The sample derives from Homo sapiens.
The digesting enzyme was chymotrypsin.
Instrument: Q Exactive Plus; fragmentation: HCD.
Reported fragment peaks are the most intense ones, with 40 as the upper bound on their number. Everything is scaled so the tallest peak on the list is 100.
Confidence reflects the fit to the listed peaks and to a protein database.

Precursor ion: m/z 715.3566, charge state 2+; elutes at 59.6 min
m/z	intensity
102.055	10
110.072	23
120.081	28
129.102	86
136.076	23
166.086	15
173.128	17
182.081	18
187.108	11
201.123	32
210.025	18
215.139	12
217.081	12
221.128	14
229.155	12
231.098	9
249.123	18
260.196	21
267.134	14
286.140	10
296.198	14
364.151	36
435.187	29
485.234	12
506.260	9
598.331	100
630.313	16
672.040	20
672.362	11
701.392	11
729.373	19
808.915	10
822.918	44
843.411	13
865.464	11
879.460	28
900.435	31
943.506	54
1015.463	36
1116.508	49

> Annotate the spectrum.
m/z 598.331: y6
m/z 1116.508: y11
m/z 1015.463: y10
m/z 201.123: b2
m/z 900.435: y9
m/z 729.373: y7
m/z 173.128: a2
m/z 296.198: b3-H2O
m/z 843.411: y8
m/z 187.108: y2

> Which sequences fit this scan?
1) LSITDGNMPGTRPA (prob. 99%)

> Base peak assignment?
The peak at m/z 598.331 is assigned to y6, which represents the last 6 residues (PGTRPA), charge 1+.

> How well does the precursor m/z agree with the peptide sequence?
The error is -3.1 ppm relative to the theoretical m/z of 715.3588.

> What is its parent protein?
Myeloid leukemia factor 2 (MLF2, Q15773), residues 41 to 54.